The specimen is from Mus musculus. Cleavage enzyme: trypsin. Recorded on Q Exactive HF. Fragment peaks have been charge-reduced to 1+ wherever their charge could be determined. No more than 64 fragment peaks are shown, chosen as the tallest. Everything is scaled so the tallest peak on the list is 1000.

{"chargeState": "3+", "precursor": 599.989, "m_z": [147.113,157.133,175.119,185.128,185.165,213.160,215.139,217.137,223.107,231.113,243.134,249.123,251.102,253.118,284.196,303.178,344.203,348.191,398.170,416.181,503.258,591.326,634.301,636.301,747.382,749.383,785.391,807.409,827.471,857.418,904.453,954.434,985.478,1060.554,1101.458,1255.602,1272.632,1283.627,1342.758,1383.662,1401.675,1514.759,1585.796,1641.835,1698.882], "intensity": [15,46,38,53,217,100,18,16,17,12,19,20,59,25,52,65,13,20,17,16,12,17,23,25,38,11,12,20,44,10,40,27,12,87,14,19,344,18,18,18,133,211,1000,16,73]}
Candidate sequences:
1) VIALEPDRPEVFEQR 99%
Mods: none
Calculated mass: 1796.9421 Da
Intensity explained: 82%
Backbone bonds with an ion: 9 of 14
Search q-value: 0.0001
Protein: Tetratricopeptide repeat domain 13 (Ttc13, A0A1L1SSC7)
Taxon: Mus musculus
Measured neutral mass: 1796.945 Da
Order not shown by the fragments: P6-D7, P9-E13
Annotated peaks:
* 1585.796 = y13
* 1272.632 = y10
* 185.165 = a2
* 1514.759 = y12
* 1401.675 = y11
* 213.160 = b2
* 1060.554 = y8
* 1698.882 = y14
* 303.178 = y2
* 185.128 = internal IA
* 284.196 = b3
* 157.133 = internal IA-CO
* 904.453 = y7
* 175.119 = y1
* 1255.602 = y10-NH3
* 243.134 = internal LE
* 1383.662 = y11-H2O
* 215.139 = internal LE-CO